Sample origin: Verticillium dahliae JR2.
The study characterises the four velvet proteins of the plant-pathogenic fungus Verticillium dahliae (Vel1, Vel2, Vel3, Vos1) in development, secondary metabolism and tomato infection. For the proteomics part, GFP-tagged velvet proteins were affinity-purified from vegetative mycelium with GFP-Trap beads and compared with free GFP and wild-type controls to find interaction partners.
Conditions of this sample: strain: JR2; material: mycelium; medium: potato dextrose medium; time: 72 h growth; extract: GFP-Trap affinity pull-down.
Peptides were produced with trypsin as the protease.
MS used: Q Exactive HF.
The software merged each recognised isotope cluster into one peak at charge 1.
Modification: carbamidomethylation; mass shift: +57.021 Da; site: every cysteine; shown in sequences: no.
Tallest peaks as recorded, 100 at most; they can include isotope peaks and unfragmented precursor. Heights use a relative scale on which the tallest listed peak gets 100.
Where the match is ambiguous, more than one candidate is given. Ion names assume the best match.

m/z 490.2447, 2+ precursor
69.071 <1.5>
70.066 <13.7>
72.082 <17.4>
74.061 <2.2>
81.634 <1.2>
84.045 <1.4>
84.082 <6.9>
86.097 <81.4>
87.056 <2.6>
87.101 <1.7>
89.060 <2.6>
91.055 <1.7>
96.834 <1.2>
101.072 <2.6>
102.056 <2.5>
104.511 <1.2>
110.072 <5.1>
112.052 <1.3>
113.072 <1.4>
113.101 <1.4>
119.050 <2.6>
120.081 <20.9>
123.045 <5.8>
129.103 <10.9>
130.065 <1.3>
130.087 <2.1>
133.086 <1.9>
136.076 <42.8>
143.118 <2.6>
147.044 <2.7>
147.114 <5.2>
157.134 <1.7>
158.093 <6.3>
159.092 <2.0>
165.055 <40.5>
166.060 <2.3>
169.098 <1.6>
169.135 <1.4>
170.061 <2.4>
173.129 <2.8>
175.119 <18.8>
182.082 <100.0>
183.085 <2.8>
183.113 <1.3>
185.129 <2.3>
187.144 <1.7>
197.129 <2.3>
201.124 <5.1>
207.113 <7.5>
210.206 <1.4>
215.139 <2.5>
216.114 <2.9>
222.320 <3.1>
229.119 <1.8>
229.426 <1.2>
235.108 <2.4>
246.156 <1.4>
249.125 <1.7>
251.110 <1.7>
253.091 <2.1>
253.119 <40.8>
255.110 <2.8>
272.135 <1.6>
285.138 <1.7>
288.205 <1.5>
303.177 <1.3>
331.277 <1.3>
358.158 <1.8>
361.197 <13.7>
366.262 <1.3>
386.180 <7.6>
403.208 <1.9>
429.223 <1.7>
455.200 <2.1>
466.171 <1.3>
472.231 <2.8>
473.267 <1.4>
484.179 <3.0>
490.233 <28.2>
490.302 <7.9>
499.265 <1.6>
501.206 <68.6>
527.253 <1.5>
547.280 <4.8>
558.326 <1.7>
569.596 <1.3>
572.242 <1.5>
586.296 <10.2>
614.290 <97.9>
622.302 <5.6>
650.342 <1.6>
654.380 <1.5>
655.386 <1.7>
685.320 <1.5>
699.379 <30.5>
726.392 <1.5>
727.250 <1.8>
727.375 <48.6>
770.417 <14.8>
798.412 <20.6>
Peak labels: 86.10 Imm-L/I, 87.06 Imm-N, 87.10 Imm-L/I isotope, 136.08 Imm-Y, 157.13 internal IA-CO, 182.08 y1, 183.09 y1 isotope, 185.13 internal IA, 201.12 internal DL-CO, 229.12 internal DL, 235.11 y2-H2O, 253.12 y2, 255.11 b2-NH3, 272.14 b2, 386.18 b3, 484.18 b4-NH3, 499.27 internal RNDL, 501.21 b4, 586.30 a5, 614.29 b5, 699.38 a6, 727.38 b6, 770.42 a7, 798.41 b7
ID: DRNDLIAY, 0.99
Modifications: none; Molecular formula: C42H66N12O15; Cleavages seen: 6 of 7; Species: Verticillium dahliae; Precursor neutral mass: 978.475 Da; Specificity: one end was not made by the enzyme; Order not fixed by the main ion series: D1-R2